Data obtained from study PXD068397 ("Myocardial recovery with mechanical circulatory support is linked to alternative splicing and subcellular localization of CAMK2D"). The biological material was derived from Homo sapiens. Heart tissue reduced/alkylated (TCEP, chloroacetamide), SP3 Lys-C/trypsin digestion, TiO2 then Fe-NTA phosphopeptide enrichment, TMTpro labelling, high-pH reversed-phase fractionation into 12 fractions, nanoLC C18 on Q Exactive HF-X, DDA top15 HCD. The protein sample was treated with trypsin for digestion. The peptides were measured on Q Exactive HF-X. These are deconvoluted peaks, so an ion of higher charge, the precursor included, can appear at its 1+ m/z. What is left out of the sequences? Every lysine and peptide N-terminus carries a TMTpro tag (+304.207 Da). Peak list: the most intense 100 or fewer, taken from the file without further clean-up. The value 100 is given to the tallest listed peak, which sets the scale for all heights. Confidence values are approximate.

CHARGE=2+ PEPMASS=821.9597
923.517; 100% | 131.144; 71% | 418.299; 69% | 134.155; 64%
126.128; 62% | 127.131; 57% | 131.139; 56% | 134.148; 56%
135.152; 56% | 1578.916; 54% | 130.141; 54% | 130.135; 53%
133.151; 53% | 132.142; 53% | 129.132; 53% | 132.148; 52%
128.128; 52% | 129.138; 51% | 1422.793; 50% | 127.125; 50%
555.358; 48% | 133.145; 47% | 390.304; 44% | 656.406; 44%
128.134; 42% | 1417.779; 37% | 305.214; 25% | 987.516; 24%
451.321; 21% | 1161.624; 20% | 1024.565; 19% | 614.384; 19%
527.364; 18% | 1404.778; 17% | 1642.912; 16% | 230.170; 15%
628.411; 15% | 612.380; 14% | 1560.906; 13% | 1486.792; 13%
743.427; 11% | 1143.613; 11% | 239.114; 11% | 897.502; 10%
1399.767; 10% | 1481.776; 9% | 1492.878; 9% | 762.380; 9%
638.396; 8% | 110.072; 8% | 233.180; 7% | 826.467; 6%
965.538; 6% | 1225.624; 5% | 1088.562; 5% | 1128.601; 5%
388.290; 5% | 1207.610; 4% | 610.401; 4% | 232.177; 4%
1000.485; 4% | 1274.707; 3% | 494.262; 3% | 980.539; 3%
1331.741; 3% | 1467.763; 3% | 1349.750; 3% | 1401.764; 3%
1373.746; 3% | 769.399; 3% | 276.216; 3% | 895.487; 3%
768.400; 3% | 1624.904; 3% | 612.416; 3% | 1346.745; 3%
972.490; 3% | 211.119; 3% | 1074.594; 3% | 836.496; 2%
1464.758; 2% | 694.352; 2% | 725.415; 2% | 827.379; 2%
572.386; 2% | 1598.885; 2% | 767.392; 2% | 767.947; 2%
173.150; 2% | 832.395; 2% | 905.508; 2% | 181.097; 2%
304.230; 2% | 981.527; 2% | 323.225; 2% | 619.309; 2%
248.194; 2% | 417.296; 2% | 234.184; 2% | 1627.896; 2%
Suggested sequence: IHTPM[+15.9949]EYK
Reliability: 99%
Modified residues: oxidation on M5; Precursor mass error: +0.2 ppm; Share of listed intensity explained: 79%; From protein: Isocitrate dehydrogenase [NAD] subunit beta, mitochondrial (IDH3B, O43837); Protein's organism: Homo sapiens; Neutral mass: 1641.905 Da
Assigned peaks:
  923.517 y5-CH4SO
  131.144 tag reporter
  418.299 b1
  134.155 tag reporter
  126.128 tag reporter
  127.131 tag reporter
  131.139 tag reporter
  134.148 tag reporter
  135.152 tag reporter
  130.141 tag reporter
  130.135 tag reporter
  133.151 tag reporter
  132.142 tag reporter
  129.132 tag reporter
  132.148 tag reporter
  128.128 tag reporter
  129.138 tag reporter
  127.125 tag reporter
  555.358 b2
  133.145 tag reporter
  390.304 a1
  656.406 b3
  128.134 tag reporter
  305.214 whole tag
  987.516 y5
  451.321 y1
  1161.624 y7-CH4SO
  1024.565 y6-CH4SO
  614.384 y2
  527.364 a2
  1642.912 parent
  628.411 a3
  743.427 y3
  638.396 b3-H2O
  110.072 immonium H
  826.467 y4-CH4SO
  965.538 b6-CH4SO
  1225.624 y7
  1088.562 y6
  1128.601 b7-CH4SO
  1207.610 y7-H2O
  494.262 y5++
  836.496 b5-CH4SO
  725.415 y3-H2O